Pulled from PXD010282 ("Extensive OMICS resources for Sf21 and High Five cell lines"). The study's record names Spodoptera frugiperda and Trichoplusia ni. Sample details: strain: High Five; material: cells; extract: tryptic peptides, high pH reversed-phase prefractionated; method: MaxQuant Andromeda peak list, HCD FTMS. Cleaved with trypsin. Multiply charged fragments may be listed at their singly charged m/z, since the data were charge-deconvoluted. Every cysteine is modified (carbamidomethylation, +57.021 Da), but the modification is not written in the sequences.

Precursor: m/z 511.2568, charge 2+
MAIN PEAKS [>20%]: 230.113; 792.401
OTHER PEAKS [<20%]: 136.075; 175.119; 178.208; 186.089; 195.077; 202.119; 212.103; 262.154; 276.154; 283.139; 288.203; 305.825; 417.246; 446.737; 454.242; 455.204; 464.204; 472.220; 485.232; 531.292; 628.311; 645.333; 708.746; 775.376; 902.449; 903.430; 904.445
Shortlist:
1. TQFNNELR - 99%
Mods: none | Molecular formula: C43H68N14O15 | Error: +0.2 ppm | Explained intensity: 86% | Backbone bonds with an ion: 6 of 7 | Precursor neutral mass: 1020.499 Da | Stretches of unproven order: T1-Q2
Explained peaks: 175.119 -> y1, 288.203 -> y2, 417.246 -> y3, 531.292 -> y4, 645.333 -> y5, 792.401 -> y6, 230.113 -> b2, 628.311 -> y5-NH3, 775.376 -> y6-NH3, 902.449 -> y7-H2O, 903.430 -> y7-NH3, 212.103 -> b2-H2O, 202.119 -> a2